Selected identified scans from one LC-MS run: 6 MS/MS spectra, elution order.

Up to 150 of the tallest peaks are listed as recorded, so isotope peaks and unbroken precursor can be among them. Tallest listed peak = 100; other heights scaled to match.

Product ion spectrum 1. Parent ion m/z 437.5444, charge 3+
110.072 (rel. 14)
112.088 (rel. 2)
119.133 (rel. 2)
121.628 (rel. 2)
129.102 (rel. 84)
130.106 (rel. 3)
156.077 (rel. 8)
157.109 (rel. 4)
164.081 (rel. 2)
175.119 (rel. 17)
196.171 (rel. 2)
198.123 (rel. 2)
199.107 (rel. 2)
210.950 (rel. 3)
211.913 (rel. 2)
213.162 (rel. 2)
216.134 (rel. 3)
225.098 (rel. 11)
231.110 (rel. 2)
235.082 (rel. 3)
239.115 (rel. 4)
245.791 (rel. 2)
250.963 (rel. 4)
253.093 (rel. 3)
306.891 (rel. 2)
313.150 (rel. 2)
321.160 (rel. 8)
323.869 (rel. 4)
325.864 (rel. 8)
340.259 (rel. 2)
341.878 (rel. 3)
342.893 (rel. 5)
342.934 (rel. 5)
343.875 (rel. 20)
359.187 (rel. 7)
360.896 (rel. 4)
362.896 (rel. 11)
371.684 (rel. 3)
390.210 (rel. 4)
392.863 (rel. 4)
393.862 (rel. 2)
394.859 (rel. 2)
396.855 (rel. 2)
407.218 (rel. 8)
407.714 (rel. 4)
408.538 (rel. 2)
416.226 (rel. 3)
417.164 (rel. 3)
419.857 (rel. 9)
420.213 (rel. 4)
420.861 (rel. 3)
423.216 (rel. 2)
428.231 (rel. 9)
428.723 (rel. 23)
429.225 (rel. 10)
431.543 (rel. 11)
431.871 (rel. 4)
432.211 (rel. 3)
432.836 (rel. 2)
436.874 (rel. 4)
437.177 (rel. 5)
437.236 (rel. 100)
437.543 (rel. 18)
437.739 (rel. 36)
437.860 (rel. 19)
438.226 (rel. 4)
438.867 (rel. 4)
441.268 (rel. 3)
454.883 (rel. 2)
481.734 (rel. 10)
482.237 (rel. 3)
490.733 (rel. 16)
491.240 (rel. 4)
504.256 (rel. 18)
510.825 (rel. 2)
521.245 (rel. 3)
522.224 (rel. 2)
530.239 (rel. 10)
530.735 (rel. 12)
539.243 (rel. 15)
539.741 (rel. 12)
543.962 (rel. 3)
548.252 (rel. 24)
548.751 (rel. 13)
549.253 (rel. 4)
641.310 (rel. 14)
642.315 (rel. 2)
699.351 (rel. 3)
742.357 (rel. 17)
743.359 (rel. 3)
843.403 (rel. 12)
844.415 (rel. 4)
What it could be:
1. SKN(+0.98)HTTHNQSR	very strong
Precursor mass error: -0.7 ppm
Cleavages seen: 8 of 10
Annotated peaks: immonium H at 110.072 | immonium R-NH3 at 112.088 | y1-H2O at 157.109 | y1 at 175.119 | b2-H2O at 198.123 | b2-NH3 at 199.107 | b2 at 216.134 | b3-H2O at 313.150 | y5^2 at 321.160 | y6^2 at 371.684 | y3 at 390.210 | p-H2O^3 at 431.543 | p-NH3^3 at 431.871 | p^3 at 437.543 | y8-H2O^2 at 481.734 | int(KN(+0.98)HT) at 482.237 | y8^2 at 490.733 | y4 at 504.256 | y9-H2O^2 at 539.243 | y9-H2O^2 13C at 539.741 | y9^2 at 548.252 | y9^2 13C at 548.751 | y9^2 13C2 at 549.253 | y5 at 641.310 | y5 13C at 642.315 | y6 at 742.357 | y6 13C at 743.359 | y7 at 843.403

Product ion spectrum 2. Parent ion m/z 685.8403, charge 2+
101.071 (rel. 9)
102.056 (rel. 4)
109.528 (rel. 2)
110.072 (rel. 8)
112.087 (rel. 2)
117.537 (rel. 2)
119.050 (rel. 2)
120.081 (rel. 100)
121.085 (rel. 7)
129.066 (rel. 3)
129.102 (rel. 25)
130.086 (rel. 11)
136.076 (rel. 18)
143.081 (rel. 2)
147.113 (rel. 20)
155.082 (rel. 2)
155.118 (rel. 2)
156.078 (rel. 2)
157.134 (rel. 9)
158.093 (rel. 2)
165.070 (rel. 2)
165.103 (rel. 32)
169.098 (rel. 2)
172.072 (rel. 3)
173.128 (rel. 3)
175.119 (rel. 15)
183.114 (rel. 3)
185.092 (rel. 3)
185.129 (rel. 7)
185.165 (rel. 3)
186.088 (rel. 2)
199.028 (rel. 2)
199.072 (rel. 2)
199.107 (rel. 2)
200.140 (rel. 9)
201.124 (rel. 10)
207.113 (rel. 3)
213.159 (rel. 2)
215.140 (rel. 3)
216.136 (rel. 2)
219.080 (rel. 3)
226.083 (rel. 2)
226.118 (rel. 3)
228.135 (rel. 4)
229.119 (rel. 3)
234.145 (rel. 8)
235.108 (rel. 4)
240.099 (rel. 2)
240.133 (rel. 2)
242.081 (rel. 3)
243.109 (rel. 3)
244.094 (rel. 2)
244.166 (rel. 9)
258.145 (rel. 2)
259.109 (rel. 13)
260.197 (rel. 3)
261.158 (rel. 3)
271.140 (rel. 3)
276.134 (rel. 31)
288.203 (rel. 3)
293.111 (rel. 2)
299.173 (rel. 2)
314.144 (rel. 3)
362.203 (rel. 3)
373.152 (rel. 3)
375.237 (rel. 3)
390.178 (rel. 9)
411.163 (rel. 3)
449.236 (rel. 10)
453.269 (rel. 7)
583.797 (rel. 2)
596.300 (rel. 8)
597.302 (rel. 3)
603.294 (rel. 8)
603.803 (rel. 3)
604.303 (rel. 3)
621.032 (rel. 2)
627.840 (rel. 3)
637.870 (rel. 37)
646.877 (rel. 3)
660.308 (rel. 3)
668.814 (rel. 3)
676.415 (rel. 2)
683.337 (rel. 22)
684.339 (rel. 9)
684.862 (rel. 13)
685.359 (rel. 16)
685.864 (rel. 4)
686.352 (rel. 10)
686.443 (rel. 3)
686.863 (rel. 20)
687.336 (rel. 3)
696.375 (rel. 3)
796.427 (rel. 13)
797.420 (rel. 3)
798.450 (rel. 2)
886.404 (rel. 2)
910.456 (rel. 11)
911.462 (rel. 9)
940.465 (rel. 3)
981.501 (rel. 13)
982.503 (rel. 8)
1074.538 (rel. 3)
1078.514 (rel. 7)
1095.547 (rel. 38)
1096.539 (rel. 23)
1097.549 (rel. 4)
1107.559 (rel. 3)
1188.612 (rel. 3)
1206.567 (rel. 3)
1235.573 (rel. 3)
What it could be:
1. FQNANLSFSQSK	very strong
Precursor mass error: +2.5 ppm
Cleavages seen: 10 of 11
Annotated peaks: immonium Q at 101.071 | immonium F at 120.081 | immonium F 13C at 121.085 | y1-H2O at 129.102 | y1-NH3 at 130.086 | y1 at 147.113 | int(NA-CO) at 158.093 | int(LS-CO) at 173.128 | int(LS-H2O) at 183.114 | int(NA) at 186.088 | int(NL-CO) at 200.140 | int(LS) at 201.124 | int(SF-CO) at 207.113 | y2-H2O at 216.136 | int(NL) at 228.135 | y2 at 234.145 | int(SF) at 235.108 | int(QN) at 243.109 | b2-NH3 at 259.109 | b2 at 276.134 | int(ANL) at 299.173 | int(QNA) at 314.144 | y3 at 362.203 | b3-NH3 at 373.152 | b3 at 390.178 | y4 at 449.236 | y5 at 596.300 | y5 13C at 597.302 | y11-H2O^2 at 603.294 | y6 at 683.337 | y6 13C at 684.339 | y7 at 796.427 | y8 at 910.456 | y8 13C at 911.462 | y9 at 981.501 | y9 13C at 982.503 | y10-NH3 at 1078.514 | y10 at 1095.547

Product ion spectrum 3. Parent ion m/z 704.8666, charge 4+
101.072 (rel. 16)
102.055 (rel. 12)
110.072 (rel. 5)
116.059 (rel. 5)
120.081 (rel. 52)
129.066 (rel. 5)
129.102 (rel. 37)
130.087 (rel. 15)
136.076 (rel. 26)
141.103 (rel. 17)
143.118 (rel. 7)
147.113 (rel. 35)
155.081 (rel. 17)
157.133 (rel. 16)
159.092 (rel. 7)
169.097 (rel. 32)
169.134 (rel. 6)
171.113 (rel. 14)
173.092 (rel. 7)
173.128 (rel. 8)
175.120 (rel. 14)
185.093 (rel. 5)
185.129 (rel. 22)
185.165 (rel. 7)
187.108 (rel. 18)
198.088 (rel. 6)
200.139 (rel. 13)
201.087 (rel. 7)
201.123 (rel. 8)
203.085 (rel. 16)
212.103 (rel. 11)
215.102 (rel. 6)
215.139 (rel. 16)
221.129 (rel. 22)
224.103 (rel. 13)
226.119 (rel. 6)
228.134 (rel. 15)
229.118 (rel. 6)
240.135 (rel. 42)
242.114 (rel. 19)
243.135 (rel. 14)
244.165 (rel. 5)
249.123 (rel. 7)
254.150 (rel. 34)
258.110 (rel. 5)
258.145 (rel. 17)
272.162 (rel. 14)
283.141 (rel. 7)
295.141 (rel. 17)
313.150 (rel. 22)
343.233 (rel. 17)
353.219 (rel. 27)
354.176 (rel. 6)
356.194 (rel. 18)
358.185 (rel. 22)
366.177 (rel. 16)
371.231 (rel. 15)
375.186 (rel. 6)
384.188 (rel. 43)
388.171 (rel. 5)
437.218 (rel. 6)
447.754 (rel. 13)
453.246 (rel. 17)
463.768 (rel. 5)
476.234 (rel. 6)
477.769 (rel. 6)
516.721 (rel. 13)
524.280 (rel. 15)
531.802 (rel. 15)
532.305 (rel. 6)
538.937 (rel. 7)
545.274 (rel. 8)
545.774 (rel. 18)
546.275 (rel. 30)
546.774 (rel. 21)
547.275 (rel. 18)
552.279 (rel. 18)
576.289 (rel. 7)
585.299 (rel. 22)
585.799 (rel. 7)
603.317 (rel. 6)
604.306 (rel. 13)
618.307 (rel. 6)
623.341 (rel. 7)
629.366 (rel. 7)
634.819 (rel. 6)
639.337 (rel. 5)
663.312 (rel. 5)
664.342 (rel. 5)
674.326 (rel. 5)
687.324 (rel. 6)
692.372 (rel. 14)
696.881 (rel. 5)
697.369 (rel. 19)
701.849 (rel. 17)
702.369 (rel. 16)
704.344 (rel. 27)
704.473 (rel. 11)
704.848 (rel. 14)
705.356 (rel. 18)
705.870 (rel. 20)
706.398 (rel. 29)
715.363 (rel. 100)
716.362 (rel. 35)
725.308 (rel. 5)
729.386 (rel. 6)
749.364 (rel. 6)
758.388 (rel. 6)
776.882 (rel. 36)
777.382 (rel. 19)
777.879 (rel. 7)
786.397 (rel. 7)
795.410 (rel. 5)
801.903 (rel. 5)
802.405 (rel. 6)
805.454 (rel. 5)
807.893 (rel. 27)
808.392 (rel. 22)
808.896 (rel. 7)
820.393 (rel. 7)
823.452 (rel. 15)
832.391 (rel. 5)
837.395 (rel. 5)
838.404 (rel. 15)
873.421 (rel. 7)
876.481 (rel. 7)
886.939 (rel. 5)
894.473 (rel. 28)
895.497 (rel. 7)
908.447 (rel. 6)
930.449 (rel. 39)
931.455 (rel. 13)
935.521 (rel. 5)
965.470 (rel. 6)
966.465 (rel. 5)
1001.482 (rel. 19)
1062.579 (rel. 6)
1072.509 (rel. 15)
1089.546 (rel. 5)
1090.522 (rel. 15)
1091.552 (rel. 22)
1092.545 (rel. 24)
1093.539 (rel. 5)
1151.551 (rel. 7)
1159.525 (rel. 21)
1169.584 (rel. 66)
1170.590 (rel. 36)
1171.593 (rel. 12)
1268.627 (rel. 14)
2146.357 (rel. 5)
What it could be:
1. (+42.01)-LASVPAGGAVAVSAAPGSAAPAAGSAPAAAEEK	strong
Precursor mass error: +0.7 ppm
Cleavages seen: 11 of 32
Annotated peaks: immonium E at 102.055 | y1-H2O at 129.102 | y1-NH3 at 130.087 | y1 at 147.113 | int(PGS-H2O) at 224.103 | int(PAG) at 226.119 | int(GAV) at 228.134 | int(AAP) at 240.135 | int(PGS) at 242.114 | y2-H2O at 258.145 | int(PAGG) at 283.141 | int(APGS) at 313.150 | int(PAGGA) at 354.176 | y7^2 at 358.185 | int(PGSAA) at 384.188 | y3-NH3 at 388.171 | y9^2 at 437.218 | int(PAGGAV) at 453.246 | y4 at 476.234 | y13-H2O^2 at 576.289 | y13^2 at 585.299 | y13^2 13C at 585.799 | y6 at 618.307 | y7 at 715.363 | y7 13C at 716.362 | y18^2 at 776.882 | y18^2 13C at 777.382 | y18^2 13C2 at 777.879 | y8 at 786.397 | y9 at 873.421 | y10 at 930.449 | y10 13C at 931.455 | y11 at 1001.482 | y12 at 1072.509 | y13-H2O at 1151.551 | y13 at 1169.584 | y13 13C at 1170.590 | y13 13C2 at 1171.593

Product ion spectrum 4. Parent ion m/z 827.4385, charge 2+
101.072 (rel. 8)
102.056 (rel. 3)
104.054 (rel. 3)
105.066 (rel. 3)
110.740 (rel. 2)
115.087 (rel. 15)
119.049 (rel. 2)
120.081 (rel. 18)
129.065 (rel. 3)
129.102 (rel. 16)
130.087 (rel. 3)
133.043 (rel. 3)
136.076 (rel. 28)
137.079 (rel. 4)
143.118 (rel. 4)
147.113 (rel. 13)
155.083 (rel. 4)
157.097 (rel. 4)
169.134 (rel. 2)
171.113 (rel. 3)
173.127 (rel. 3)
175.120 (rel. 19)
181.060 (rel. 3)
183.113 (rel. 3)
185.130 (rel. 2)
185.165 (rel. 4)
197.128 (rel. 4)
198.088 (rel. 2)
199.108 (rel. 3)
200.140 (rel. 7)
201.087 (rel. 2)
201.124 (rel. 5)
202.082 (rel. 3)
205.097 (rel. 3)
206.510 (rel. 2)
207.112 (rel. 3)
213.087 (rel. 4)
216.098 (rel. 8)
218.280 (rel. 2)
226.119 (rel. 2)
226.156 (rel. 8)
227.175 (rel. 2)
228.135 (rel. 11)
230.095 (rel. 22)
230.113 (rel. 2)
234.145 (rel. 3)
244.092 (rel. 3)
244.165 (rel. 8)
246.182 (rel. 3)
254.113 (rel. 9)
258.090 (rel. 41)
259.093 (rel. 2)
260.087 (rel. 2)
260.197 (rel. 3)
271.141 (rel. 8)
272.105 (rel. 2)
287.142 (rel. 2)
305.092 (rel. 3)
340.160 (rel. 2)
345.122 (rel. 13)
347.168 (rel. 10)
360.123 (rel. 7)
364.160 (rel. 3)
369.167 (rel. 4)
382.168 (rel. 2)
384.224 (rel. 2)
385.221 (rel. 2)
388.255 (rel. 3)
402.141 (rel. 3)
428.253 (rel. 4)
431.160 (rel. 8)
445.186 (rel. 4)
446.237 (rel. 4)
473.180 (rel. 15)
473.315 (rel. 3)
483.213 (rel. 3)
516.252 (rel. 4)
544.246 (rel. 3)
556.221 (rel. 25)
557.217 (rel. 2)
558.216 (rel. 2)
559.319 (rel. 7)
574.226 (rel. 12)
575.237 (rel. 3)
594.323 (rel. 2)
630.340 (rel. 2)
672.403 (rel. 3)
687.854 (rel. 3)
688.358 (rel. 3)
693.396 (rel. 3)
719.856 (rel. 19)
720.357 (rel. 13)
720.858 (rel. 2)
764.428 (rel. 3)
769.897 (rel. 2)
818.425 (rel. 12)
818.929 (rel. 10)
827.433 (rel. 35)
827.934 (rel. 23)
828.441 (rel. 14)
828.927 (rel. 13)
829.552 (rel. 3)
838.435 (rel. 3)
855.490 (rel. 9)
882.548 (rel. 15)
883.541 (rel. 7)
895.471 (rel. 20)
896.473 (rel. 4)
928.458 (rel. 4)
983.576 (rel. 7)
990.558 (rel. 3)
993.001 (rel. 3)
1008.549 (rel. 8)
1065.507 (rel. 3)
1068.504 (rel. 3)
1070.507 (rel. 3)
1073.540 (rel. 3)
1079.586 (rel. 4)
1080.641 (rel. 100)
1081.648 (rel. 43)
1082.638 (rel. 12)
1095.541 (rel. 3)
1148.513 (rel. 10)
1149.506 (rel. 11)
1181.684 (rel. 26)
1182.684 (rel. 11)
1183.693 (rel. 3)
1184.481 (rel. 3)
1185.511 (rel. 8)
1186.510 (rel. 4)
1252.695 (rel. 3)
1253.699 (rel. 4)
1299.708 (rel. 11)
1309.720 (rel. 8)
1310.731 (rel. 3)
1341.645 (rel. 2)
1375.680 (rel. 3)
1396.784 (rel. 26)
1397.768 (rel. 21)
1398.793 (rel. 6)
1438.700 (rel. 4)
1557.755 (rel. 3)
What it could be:
1. PC(+57.02)SGATPTPLLLVGDR	very strong
Precursor mass error: +4.1 ppm
Cleavages seen: 12 of 15
Annotated peaks: int(GA-CO) at 101.072 | int(GA) at 129.065 | int(VG-CO) at 129.102 | immonium C(cam) at 133.043 | int(VG) at 157.097 | int(TP-CO) at 171.113 | y1 at 175.120 | int(SGA-H2O) at 198.088 | int(TP) at 199.108 | int(SGA) at 216.098 | int(LL) at 227.175 | a2 at 230.095 | int(GAT) at 230.113 | b2 at 258.090 | b2 13C at 259.093 | int(C(+57.02)SG) at 305.092 | b3 at 345.122 | y3 at 347.168 | b4 at 402.141 | a5 at 445.186 | y4 at 446.237 | b5 at 473.180 | b6-H2O at 556.221 | y5 at 559.319 | b6 at 574.226 | y6 at 672.403 | y15-H2O^2 at 769.897 | p-H2O^2 at 818.425 | p-H2O^2 13C at 818.929 | p^2 at 827.433 | p^2 13C at 827.934 | p^2 13C2 at 828.441 | y8 at 882.548 | y9 at 983.576 | y10 at 1080.641 | y10 13C at 1081.648 | b11 at 1095.541 | y11 at 1181.684 | y11 13C at 1182.684 | y11 13C2 at 1183.693 | y13 at 1309.720 | y13 13C at 1310.731 | y14 at 1396.784

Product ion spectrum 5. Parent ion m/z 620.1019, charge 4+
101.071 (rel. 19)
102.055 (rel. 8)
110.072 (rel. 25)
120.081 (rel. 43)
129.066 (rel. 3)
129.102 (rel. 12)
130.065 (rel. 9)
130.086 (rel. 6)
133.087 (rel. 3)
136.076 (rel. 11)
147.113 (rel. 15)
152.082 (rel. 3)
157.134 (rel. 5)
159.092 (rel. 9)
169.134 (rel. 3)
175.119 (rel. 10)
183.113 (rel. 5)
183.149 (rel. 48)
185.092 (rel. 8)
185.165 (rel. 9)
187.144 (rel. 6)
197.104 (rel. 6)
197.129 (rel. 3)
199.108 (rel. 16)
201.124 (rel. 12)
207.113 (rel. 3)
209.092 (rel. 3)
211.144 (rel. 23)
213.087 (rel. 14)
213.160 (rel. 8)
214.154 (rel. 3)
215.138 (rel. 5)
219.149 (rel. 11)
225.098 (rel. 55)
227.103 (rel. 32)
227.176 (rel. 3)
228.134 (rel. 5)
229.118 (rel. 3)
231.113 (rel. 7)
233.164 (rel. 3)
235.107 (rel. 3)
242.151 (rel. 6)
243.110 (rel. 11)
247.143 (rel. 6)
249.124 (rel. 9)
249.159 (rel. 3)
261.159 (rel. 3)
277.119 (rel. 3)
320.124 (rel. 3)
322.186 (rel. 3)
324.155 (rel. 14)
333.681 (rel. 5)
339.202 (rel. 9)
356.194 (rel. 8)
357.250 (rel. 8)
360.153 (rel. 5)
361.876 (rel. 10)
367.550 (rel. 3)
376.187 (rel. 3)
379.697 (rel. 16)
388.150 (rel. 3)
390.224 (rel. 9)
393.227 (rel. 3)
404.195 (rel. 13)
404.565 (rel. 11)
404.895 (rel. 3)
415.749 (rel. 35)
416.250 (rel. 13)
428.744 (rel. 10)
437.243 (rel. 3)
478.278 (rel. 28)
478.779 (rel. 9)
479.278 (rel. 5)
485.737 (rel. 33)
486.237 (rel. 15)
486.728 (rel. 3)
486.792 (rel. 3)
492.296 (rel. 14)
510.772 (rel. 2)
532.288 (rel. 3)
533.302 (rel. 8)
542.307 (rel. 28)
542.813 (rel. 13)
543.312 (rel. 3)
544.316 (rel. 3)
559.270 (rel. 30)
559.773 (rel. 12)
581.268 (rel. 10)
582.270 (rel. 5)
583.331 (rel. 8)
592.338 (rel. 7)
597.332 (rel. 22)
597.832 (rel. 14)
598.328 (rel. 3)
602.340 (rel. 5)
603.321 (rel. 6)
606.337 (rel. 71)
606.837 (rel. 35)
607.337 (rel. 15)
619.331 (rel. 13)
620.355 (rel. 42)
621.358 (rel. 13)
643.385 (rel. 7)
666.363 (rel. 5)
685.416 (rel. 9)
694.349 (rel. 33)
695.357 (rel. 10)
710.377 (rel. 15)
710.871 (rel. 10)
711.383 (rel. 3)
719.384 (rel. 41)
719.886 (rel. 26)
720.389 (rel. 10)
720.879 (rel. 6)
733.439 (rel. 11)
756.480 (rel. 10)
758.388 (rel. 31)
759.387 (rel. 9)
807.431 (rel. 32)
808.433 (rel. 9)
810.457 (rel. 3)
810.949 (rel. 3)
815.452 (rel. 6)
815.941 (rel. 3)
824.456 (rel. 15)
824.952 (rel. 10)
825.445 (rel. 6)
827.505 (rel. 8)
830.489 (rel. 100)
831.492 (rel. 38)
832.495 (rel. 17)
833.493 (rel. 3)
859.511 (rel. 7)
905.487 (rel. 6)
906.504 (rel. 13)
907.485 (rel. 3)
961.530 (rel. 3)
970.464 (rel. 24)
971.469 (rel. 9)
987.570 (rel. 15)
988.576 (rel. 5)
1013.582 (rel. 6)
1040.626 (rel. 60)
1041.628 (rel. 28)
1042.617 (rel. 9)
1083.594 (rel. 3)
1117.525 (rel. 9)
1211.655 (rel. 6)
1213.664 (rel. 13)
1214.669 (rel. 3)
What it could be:
1. HSPAPRPLVQQPEPLPIQVAFR	very strong
Precursor mass error: +3.3 ppm
Cleavages seen: 12 of 21
Annotated peaks: immonium Q at 101.071 | immonium E at 102.055 | immonium H at 110.072 | immonium F at 120.081 | y1 at 175.119 | int(PL-CO) at 183.149 | int(SP) at 185.092 | int(LV-CO) at 185.165 | a2 at 197.104 | int(PE-CO) at 199.108 | int(PE-H2O) at 209.092 | int(PL) at 211.144 | int(LV) at 213.160 | int(IQ-CO) at 214.154 | b2 at 225.098 | int(PE) at 227.103 | int(VQ) at 228.134 | int(IQ) at 242.151 | y2 at 322.186 | int(PEP) at 324.155 | int(PIQ) at 339.202 | int(VQQ) at 356.194 | b10^3 at 361.876 | y3 at 393.227 | y7^2 at 415.749 | y7^2 13C at 416.250 | b8^2 at 428.744 | int(PEPL) at 437.243 | b9^2 at 478.278 | b9^2 13C at 478.779 | b9^2 13C2 at 479.278 | y4 at 492.296 | b10-H2O^2 at 533.302 | b10^2 at 542.307 | b10^2 13C at 542.813 | b10^2 13C2 at 543.312 | b11-H2O^2 at 597.332 | b11-H2O^2 13C at 597.832 | b11-H2O^2 13C2 at 598.328 | y5-NH3 at 603.321 | b11^2 at 606.337 | b11^2 13C at 606.837 | b11^2 13C2 at 607.337 | b13-H2O^2 at 710.377 | b13^2 at 719.384 | b13^2 13C at 719.886 | b13^2 13C2 at 720.389 | y6 at 733.439 | b15-H2O^2 at 815.452 | b15-NH3^2 at 815.941 | b15^2 at 824.456 | b15^2 13C at 824.952 | y7 at 830.489 | y7 13C at 831.492 | y7 13C2 at 832.495 | y7 13C3 at 833.493 | y9 at 1040.626 | y9 13C at 1041.628

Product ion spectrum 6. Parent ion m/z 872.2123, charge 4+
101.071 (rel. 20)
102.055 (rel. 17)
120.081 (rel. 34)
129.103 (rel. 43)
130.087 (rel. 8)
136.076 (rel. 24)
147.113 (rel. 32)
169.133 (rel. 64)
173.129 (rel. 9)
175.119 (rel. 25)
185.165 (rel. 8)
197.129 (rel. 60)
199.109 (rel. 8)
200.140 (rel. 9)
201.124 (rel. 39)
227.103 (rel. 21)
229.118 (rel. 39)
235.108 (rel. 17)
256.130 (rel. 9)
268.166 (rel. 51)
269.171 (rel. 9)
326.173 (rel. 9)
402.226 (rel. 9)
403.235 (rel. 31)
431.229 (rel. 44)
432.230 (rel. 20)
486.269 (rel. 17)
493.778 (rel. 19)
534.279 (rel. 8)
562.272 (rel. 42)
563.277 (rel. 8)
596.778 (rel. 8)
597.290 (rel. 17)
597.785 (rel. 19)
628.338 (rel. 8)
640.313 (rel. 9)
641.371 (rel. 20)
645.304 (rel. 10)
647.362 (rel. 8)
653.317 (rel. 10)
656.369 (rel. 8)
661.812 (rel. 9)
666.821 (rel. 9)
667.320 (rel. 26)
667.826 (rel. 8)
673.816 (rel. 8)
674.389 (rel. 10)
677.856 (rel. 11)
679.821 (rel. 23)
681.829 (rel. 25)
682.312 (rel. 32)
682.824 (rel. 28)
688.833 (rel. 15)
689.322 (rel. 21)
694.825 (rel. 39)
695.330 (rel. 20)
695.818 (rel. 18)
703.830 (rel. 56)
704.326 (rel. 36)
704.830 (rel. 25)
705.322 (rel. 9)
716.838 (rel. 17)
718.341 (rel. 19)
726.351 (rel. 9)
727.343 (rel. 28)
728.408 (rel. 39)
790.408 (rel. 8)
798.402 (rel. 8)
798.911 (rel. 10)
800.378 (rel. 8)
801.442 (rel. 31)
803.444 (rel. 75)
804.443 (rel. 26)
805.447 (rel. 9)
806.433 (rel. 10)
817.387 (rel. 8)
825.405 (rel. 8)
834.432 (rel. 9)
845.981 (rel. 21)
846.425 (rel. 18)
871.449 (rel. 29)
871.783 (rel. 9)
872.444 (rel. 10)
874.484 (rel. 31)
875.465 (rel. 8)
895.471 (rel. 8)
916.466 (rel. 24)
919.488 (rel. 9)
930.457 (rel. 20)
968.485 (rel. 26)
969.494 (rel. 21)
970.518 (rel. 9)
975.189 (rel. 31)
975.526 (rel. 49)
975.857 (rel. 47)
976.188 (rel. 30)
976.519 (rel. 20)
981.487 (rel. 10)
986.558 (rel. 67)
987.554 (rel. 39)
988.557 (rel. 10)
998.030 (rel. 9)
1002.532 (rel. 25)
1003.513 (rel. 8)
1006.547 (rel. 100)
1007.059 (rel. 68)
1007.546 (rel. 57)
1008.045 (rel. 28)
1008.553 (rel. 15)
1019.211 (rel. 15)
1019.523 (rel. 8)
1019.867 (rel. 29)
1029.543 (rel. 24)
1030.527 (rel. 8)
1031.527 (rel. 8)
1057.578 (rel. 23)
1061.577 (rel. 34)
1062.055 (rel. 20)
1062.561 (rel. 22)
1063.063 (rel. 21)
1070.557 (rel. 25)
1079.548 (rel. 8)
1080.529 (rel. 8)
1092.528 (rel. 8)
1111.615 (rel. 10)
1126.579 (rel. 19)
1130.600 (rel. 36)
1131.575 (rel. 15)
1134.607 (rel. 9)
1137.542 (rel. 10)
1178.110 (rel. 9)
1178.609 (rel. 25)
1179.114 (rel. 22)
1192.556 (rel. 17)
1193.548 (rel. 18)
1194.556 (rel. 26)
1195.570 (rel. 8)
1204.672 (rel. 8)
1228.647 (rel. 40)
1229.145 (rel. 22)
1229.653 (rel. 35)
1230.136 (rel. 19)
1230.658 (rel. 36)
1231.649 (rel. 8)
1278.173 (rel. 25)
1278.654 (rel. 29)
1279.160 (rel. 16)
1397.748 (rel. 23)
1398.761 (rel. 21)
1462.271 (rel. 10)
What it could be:
1. PVAYMPASIVTSQQPAGHAIHVVQQAPTVTMVR selected as M+1	strong
Cleavages seen: 15 of 32
Annotated peaks: immonium Q at 101.071 | immonium Y at 136.076 | a2 at 169.133 | y1 at 175.119 | b2 at 197.129 | int(PAS) at 256.130 | b3 at 268.166 | b3 13C at 269.171 | y7^2 at 402.226 | a4 at 403.235 | b4 at 431.229 | b4 13C at 432.230 | a5 at 534.279 | b5 at 562.272 | b5 13C at 563.277 | y7 at 803.444 | y7 13C at 804.443 | y7 13C2 at 805.447 | b8 at 817.387 | y8 at 874.484 | y28^3 at 975.189 | y28^3 13C at 975.526 | y28^3 13C2 at 975.857 | y28^3 13C3 at 976.188 | y19-NH3^2 at 998.030 | y9 at 1002.532 | y19^2 at 1006.547 | b10 at 1029.543 | y20-H2O^2 at 1061.577 | y20-NH3^2 at 1062.055 | y20-NH3^2 13C at 1062.561 | y20-NH3^2 13C2 at 1063.063 | b11 at 1130.600 | y21^2 at 1134.607 | b23^2 at 1178.110 | b23^2 13C at 1178.609 | b23^2 13C2 at 1179.114 | y23^2 at 1228.647 | y23^2 13C at 1229.145 | y23^2 13C2 at 1229.653 | y24^2 at 1278.173 | y28^2 at 1462.271

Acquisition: Sample: Homo sapiens. Sample conditions: material: cell line; strain: IOSE7675. Digestion was done with trypsin. Frag. method: HCD.